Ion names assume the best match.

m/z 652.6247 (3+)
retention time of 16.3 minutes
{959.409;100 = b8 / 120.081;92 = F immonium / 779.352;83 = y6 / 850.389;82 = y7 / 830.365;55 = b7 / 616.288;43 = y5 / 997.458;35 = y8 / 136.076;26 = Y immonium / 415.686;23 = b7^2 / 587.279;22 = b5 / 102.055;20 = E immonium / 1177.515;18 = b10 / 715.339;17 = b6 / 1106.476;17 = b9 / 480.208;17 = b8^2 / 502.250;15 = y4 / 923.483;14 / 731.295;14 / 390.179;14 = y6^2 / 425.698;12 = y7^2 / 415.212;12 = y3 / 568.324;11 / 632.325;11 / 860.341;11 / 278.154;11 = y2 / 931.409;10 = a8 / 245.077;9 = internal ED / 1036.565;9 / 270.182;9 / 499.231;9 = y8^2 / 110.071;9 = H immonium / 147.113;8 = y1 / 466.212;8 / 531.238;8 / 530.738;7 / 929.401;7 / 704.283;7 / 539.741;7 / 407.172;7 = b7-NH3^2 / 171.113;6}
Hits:
1. VSREDQDEFAYNSHMK, probability 99%
Mods: none
Chemical formula: C82H122N24O30S
Protein: Acetyl-CoA acetyltransferase (Celly_2544, F0RIL7)
Species: Cellulophaga lytica
Apparently also in the isolation window: VAVLYKPTEASK, charge 2, m/z 653.38; its peaks: 171.113 -> b2 | 270.182 -> b3 | 632.325 -> y6 | 923.483 -> y8 | 1036.565 -> y9

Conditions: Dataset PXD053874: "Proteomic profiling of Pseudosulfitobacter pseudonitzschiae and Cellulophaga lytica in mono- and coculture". Organisms in this study: Cellulophaga lytica and Pseudosulfitobacter pseudonitzschiae. The sample: material: cells from agar colonies; medium: RMAR agar (1.2% agar). Digested with trypsin. These are HCD spectra acquired on Orbitrap Exploris 480.